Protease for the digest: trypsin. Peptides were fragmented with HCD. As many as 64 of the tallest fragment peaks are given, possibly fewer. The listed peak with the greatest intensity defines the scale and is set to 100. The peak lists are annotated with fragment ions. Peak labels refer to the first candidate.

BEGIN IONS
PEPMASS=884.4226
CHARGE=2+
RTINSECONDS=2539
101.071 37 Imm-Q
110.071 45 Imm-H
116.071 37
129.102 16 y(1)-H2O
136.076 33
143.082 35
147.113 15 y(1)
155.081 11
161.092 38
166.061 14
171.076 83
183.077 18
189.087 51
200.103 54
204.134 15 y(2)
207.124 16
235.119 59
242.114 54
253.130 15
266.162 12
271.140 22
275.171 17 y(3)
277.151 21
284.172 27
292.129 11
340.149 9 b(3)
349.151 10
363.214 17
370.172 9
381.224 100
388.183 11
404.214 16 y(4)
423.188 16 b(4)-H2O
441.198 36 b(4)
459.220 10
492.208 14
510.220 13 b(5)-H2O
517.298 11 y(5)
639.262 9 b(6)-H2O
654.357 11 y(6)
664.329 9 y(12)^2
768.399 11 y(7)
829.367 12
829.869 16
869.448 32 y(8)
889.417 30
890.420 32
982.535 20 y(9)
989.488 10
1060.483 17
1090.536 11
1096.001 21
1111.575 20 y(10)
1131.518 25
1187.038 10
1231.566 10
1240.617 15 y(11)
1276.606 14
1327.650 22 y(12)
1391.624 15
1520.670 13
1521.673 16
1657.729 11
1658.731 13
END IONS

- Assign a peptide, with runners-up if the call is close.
  (pyro)-QDLTSEEITNHIEAGK
Reliability: very strong, 99%

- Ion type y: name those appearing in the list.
  y1, y2, y3, y4, y5, y6, y7, y8, y9, y10, y11 and y12.